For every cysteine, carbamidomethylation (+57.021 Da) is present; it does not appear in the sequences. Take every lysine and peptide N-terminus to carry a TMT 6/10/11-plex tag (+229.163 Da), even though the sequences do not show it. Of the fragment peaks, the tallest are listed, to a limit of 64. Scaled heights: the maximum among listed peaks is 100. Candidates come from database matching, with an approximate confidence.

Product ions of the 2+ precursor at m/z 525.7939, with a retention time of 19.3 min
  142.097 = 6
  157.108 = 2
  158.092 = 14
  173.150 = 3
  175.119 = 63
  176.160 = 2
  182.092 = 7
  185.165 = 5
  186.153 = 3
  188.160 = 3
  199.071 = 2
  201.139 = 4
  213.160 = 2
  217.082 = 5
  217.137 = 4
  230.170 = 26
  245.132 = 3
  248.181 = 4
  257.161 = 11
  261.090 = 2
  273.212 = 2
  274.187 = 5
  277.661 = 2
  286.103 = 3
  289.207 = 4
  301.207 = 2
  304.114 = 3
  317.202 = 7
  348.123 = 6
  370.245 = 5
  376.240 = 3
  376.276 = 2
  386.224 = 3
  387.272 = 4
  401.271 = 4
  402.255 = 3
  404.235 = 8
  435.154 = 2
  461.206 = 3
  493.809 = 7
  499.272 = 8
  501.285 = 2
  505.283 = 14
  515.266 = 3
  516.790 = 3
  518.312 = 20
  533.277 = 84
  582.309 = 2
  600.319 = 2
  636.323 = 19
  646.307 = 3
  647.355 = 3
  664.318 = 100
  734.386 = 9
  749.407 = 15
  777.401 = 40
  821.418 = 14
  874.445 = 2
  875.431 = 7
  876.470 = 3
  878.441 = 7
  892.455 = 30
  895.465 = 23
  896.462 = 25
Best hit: SSEMLVR
Confidence: near certain
Mods: only the fixed ones
Precursor mass error: -0.9 ppm
Backbone bonds with an ion: 6 of 6
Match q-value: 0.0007
Precursor neutral mass: 1049.573 Da
Residues whose order the peaks leave open: none
Fragment ions:
175.119 y1
274.187 y2
387.272 y3
518.312 y4
647.355 y5
734.386 y6
317.202 b1
404.235 b2
533.277 b3
664.318 b4
777.401 b5
876.470 b6
157.108 y1-H2O
158.092 y1-NH3
257.161 y2-NH3
370.245 y3-NH3
501.285 y4-NH3
386.224 b2-H2O
515.266 b3-H2O
646.307 b4-H2O
289.207 a1
376.240 a2
505.283 a3
636.323 a4
749.407 a5
516.790 p-H2O^2
185.165 LV-CO internal
199.071 SE-H2O internal
213.160 LV internal
217.082 SE internal
217.137 ML-CO internal
245.132 ML internal
261.090 EM internal
348.123 SEM internal
461.206 SEML internal
230.170 tag ion

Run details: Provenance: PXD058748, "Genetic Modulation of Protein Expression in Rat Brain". The sample was sourced from Rattus norvegicus. Experimental condition: material: whole brain. For digestion, trypsin was used. Setup: Orbitrap Fusion, HCD.